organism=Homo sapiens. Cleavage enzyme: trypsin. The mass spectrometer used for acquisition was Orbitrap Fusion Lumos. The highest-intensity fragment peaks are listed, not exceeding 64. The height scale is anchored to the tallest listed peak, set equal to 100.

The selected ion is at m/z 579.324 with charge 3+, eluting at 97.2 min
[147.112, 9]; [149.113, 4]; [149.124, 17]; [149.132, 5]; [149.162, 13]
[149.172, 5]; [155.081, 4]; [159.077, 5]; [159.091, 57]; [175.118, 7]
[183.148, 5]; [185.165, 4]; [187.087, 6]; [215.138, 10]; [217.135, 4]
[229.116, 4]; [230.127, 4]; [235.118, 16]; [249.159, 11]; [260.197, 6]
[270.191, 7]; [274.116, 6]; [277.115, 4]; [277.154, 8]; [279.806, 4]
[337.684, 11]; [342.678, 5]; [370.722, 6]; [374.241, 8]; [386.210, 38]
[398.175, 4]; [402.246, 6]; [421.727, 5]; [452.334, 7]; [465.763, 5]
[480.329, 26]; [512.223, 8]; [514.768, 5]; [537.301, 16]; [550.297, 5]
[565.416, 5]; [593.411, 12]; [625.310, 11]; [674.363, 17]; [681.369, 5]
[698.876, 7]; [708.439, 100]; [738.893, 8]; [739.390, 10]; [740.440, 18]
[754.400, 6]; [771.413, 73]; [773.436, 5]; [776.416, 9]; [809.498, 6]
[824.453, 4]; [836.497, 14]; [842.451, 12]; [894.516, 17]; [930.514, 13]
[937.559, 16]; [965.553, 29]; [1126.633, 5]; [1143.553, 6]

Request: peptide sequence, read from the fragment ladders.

Precursor at m/z 579.324 and 3+, hence neutral mass 1734.950 Da.

y series read C-terminus first; origin at water plus a proton (19.018):
y1 147.112: +128.094 = K
y2 260.197: +113.085 = L/I
y3 374.241: +114.044 = N
y4 537.301: +163.060 = Y
y5 674.363: +137.062 = H
y6 771.413: +97.050 = P
y7 842.451: +71.038 = A
y9 1143.553: +301.102 = a mass that would fit D + W
Final y -> MH+: 592.40 = a gap (residues unknown)

From the N-terminus, the b series, with one proton (1.007) as its origin:
b2 270.191: +269.184 = a mass that would fit L/I + R
b4 480.329: +210.138 = a mass that would fit L/I + P
b5 593.411: +113.082 = L/I
b6 708.439: +115.028 = D
b7 894.516: +186.077 = W
b8 965.553: +71.037 = A

Reading, N- to C-terminus: {269.184}{210.138}LDWAPHYNLK (unresolved stretches are given as masses). I and L are not distinguished.

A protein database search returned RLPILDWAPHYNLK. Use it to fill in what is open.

- RL: calculated 269.185, observed 269.184
- PI: calculated 210.137, observed 210.138
Its calculated mass is 1734.957 Da, and the precursor gives 1734.950.

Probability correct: 99%
Peak identities: y(1) at 147.112, imm W at 159.091, b(3)-H2O++ at 175.118, internal LD at 229.116, internal PH at 235.118, y(2) at 260.197, b(2) at 270.191, y(5)++ at 337.684, y(3) at 374.241, y(6)++ at 386.210, y(7)++ at 421.727, a(4) at 452.334, b(4) at 480.329, internal PHYN at 512.223, y(8)++ at 514.768, y(4) at 537.301, a(5) at 565.416, b(5) at 593.411, internal PHYNL at 625.310, y(5) at 674.363, b(6) at 708.439, b(12)++ at 738.893, b(12)++ M+1 at 739.390, y(6) at 771.413, y(7) at 842.451, b(7) at 894.516, a(8) at 937.559, b(8) at 965.553, y(9) at 1143.553